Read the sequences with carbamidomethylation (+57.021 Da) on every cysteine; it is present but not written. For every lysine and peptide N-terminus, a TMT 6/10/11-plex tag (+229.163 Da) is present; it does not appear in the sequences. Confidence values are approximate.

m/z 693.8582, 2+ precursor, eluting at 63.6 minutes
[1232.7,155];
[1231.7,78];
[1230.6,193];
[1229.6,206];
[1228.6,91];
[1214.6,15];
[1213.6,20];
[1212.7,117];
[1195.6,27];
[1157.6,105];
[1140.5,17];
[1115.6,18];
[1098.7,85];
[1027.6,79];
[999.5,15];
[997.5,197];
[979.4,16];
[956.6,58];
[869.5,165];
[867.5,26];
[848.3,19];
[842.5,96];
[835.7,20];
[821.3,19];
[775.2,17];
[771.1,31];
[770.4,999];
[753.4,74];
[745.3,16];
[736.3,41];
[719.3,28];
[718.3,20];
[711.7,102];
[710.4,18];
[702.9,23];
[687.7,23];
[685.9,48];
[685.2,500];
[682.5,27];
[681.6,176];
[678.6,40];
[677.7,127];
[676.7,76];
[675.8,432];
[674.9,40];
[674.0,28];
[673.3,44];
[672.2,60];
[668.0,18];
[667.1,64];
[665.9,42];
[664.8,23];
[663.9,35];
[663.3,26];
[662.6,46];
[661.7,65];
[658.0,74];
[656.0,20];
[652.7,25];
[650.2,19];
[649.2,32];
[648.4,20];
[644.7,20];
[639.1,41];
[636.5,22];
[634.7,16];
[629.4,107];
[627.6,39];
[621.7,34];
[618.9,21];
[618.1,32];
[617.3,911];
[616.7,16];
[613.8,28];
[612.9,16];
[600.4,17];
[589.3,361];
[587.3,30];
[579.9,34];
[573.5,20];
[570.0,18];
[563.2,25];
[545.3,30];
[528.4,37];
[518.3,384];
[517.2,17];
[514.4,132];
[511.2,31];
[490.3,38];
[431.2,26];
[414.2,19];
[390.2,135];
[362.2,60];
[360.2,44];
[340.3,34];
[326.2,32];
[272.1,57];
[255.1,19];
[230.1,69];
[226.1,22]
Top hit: CQVPQNAANR
Certainty: high, 99%
Modified residues: only the fixed ones
Theoretical neutral mass: 1385.7037 Da
Precursor mass error: -1.3 ppm
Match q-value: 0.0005
Protein match: Alanine--tRNA ligase, cytoplasmic (Aars1, P50475)
Protein's organism: Rattus norvegicus
Observed mass: 1385.702 Da
Assignments: {"360.2": "y3", "431.2": "y4", "545.3": "y5", "770.4": "y7", "869.5": "y8", "997.5": "y9", "390.2": "b1", "518.3": "b2", "617.3": "b3", "842.5": "b5", "956.6": "b6", "1027.6": "b7", "1098.7": "b8", "1212.7": "b9", "272.1": "y2-NH3", "753.4": "y7-NH3", "1195.6": "b9-NH3", "362.2": "a1", "490.3": "a2", "589.3": "a3", "685.2": "precursor-H2O^2", "618.1": "b3 iso1", "1213.6": "b9 iso1"}

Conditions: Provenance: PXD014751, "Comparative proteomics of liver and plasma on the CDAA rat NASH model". Sample species: Rattus norvegicus. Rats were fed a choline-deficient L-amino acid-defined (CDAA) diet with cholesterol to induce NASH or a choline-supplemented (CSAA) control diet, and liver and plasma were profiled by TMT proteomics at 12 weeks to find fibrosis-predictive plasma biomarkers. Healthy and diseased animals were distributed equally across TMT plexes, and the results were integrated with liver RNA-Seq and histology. Recorded for this sample: strain: Han Wistar (RjHan:WI); time: 12 weeks on diet; diet: CDAA and CSAA animals mixed in one TMT plex. Digestion: trypsin. Spectra from Orbitrap Fusion Lumos, fragmentation method CID. MS2 resolution: low (0.5 m/z tolerance).